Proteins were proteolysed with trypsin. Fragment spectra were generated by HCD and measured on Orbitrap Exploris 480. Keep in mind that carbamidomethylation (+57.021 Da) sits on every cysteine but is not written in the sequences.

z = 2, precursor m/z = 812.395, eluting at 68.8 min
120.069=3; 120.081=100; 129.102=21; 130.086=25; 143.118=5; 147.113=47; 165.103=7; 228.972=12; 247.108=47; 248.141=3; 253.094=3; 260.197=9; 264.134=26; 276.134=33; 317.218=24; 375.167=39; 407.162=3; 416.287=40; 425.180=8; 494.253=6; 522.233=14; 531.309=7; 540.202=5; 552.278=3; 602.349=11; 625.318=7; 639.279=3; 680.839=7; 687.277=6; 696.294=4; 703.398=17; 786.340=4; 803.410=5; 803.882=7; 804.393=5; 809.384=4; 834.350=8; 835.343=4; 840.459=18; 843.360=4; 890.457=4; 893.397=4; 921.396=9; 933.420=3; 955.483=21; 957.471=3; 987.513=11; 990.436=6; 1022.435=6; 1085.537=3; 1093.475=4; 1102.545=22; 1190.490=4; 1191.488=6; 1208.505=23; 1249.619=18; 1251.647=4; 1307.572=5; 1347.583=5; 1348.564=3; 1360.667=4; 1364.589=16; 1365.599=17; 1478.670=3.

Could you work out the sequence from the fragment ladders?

The precursor's neutral mass is 1622.775 Da, given m/z 812.395 and charge 2+.

y ions in order from the C-terminus, measured from water plus a proton (19.018):
y1 147.113: +128.095 = K
y2 260.197: +113.084 = L/I
y3 317.218: +57.021 = G
y4 416.287: +99.069 = V
y5 531.309: +115.022 = D
y6 602.349: +71.040 = A
y7 703.398: +101.049 = T
y8 840.459: +137.061 = H
y9 955.483: +115.024 = D
y10 1102.545: +147.062 = F
y11 1249.619: +147.074 = F
Step from the final y ion to the whole peptide (MH+): 374.16 = a gap (residues unknown)

b ladder from the N-terminus, baseline proton = 1.007:
b2 247.108: +246.101 = maybe M(+15.99) + V; order not shown
b3 375.167: +128.059 = Q
b4 522.233: +147.066 = F
b? 921.396: +399.163 = a gap (residues unknown)
b? 1022.435: +101.039 = T
b? 1093.475: +71.040 = A
b? 1208.505: +115.030 = D
b? 1307.572: +99.067 = V
b? 1364.589: +57.017 = G
From the last b ion up to MH+ less water: 241.18 = maybe K + L/I; order not shown

These singly charged ions give only part of the sequence: (246.101 Da)QFFDHTADVGLK. Any L could be I.

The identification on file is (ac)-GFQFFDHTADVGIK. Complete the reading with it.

- (ac)-GF: calculated 246.100, observed 246.101
Peptide mass: 1622.773 Da (calculated).

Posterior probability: 0.99
Ion assignments: 120.081 immonium F | 129.102 y1-H2O | 130.086 y1-NH3 | 147.113 y1 | 247.108 b2 | 248.141 internal FQ-CO | 253.094 internal DH | 260.197 y2 | 276.134 internal FQ | 317.218 y3 | 375.167 b3 | 416.287 y4 | 425.180 internal DHTA | 522.233 b4 | 531.309 y5 | 602.349 y6 | 625.318 y11^2 | 703.398 y7 | 803.882 p-NH3^2 | 840.459 y8 | 893.397 a7 | 921.396 b7 | 955.483 y9 | 1022.435 b8 | 1085.537 y10-NH3 | 1093.475 b9 | 1102.545 y10 | 1190.490 b10-H2O | 1208.505 b10 | 1249.619 y11 | 1307.572 b11 | 1360.667 y12-NH3 | 1364.589 b12 | 1365.599 b12+i